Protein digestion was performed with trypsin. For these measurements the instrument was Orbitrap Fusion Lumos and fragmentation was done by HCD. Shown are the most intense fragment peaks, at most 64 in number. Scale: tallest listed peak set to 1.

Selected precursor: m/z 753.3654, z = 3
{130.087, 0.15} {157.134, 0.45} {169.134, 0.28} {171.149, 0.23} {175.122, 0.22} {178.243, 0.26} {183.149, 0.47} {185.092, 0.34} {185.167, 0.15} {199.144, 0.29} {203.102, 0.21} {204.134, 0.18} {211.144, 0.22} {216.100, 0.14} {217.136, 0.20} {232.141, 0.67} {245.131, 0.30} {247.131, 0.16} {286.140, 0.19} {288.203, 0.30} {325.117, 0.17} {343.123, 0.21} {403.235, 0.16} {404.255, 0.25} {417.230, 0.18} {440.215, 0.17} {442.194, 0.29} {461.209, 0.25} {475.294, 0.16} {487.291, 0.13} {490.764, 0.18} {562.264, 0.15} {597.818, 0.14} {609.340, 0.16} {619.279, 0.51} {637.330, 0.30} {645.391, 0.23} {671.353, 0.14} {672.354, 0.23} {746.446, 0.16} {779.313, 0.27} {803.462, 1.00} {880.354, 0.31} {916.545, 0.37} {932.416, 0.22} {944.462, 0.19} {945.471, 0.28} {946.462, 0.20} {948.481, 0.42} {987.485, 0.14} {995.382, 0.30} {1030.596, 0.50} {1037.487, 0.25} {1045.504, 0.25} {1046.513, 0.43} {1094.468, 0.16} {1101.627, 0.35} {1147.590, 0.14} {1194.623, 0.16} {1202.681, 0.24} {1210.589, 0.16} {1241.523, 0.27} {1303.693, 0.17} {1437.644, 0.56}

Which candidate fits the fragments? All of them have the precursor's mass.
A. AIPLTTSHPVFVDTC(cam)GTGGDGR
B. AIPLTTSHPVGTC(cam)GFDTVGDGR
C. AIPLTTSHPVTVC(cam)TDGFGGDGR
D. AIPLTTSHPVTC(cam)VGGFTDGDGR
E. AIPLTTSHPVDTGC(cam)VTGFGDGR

Answer: A
A count of matched b and y ions gives 13 for A, 6 for B, 8 for C, 6 for D and 6 for E.

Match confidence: 99%
Assignments: a2 = 157.13; y1 = 175.12; internal GTG = 216.10; y2 = 232.14; y5 = 461.21; y6 = 562.26; y7 = 619.28; internal PLTTSH = 637.33; y8 = 779.31; y9 = 880.35; y18^2+ = 932.42; y10 = 995.38; y20^2+ = 1037.49; y11 = 1094.47; y12 = 1241.52; y14 = 1437.64
Apparently also in the isolation window: TTTTANLGTGLASLGK, 2+, precursor 753.41. Ions: b2 = 203.10; y2 = 204.13; y7 = 645.39; y8 = 746.45; y9 = 803.46; y10 = 916.55; y11 = 1030.60; y12 = 1101.63; y13 = 1202.68